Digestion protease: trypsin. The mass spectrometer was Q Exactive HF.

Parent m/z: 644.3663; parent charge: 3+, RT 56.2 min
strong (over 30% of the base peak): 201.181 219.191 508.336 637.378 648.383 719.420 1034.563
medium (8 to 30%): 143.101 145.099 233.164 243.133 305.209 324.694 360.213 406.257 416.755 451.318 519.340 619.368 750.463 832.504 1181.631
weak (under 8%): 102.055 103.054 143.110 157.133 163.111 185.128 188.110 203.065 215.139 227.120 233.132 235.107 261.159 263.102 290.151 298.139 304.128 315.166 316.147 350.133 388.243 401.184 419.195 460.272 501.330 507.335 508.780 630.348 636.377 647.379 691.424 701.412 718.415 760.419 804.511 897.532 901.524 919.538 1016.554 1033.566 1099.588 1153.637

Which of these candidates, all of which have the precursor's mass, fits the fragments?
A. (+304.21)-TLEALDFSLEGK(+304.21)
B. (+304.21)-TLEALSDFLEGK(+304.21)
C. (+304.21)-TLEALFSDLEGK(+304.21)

Select B ((+304.21)-TLEALSDFLEGK(+304.21)).

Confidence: high
Peak labels: 451.318 is y_1 +K(+304.21), 508.336 is y_2 +G, 637.378 is y_3 +E, 750.463 is y_4 +L, 897.532 is y_5 +F, 1099.588 is y_7 +SD, 406.257 is b_1 +(+304.21)-T, 519.340 is b_2 +L, 648.383 is b_3 +E, 719.420 is b_4 +A, 832.504 is b_5 +L, 919.538 is b_6 +S, 1034.563 is b_7 +D, 1181.631 is b_8 +F, 619.368 is y_3-H2O, 501.330 is b_2-H2O, 701.412 is b_4-H2O, 901.524 is b_6-H2O, 1016.554 is b_7-H2O, 691.424 is a_4, 804.511 is a_5, 1153.637 is a_8, 157.133 is int AL-CO, 185.128 is int AL, 203.065 is int SD, 215.139 is int LE-CO, 233.164 is int FL-CO, 235.107 is int DF-CO, 243.133 is int LE, 261.159 is int FL, 263.102 is int DF, 298.139 is int LSD-H2O, 316.147 is int LSD, 350.133 is int SDF, 102.055 is Imm-E, 305.209 is tag ion